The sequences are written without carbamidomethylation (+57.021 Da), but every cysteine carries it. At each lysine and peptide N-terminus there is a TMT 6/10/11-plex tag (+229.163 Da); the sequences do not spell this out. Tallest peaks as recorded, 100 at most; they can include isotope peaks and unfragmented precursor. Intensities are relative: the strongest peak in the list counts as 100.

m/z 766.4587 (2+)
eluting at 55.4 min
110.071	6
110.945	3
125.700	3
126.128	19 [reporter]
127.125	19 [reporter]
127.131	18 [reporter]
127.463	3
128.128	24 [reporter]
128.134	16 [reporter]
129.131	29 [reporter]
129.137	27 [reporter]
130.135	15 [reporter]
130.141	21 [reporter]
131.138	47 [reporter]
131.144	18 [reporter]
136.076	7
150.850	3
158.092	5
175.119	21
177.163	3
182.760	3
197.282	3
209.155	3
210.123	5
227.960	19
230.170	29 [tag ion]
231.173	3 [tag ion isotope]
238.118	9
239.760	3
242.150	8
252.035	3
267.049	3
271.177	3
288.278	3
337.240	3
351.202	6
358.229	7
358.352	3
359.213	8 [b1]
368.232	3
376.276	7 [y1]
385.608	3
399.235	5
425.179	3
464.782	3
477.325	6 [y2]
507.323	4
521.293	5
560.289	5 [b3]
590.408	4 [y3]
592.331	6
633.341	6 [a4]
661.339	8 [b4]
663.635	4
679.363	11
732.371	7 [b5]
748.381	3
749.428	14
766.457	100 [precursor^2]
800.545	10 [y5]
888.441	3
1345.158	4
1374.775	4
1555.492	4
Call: ESNTAPLLTK
Estimated confidence: almost certain, 99%
Modified residues: only the fixed ones | Formula: C62[13C]8H120N14[15N]2O21 | Mass error: +0.4 ppm | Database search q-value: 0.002 | Measured neutral mass: 1530.903 Da | Stretches of unproven order: S2-N3, P6-L7

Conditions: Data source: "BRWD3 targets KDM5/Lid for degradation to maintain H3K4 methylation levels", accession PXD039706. organism=Drosophila melanogaster. Recorded for this sample: material: embryos; time: 18-24 h after egg laying; extract: anti-HA immunoprecipitation; mixed conditions: BRWD3-HA IP and Oregon-R control IP, 3 replicates each. The protease here was trypsin. Instrument: Orbitrap Fusion; fragmentation: HCD.